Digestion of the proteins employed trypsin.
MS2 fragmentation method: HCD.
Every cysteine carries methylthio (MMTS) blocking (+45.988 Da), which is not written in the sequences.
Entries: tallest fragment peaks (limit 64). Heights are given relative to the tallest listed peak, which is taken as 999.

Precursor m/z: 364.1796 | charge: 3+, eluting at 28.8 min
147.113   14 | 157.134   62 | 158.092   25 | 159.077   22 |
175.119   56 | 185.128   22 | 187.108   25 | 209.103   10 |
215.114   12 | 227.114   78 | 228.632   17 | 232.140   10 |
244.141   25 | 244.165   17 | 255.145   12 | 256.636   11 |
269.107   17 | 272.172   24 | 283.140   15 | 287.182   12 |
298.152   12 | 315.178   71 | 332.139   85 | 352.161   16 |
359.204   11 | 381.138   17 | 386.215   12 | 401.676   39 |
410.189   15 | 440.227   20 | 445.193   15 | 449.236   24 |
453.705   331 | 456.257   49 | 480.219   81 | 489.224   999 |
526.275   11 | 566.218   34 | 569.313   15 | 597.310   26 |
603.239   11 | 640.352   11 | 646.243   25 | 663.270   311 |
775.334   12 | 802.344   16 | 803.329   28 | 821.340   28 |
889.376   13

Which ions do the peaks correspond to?
y1 175.119
y2 232.140
y3 381.138
y5 566.218
y6 663.270
y6++ 332.139
y7++ 410.189
y8++ 453.705
y9++ 489.224
b2 185.128
y1-NH3 158.092
y2-NH3 215.114
y6-NH3 646.243
y7-NH3 802.344
y7-NH3++ 401.676
y8-NH3 889.376
y8-NH3++ 445.193
y9-H2O++ 480.219
a2 157.134
a3 244.165
internal AS 159.077
internal SR 244.141
internal PGQ 283.140
internal ASR 315.178

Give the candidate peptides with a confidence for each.
#1 IASRPGQCGR [0.99]

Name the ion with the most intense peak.
What appears at m/z 489.224 is y9++, namely the last 9 residues (ASRPGQCGR), charge 2+.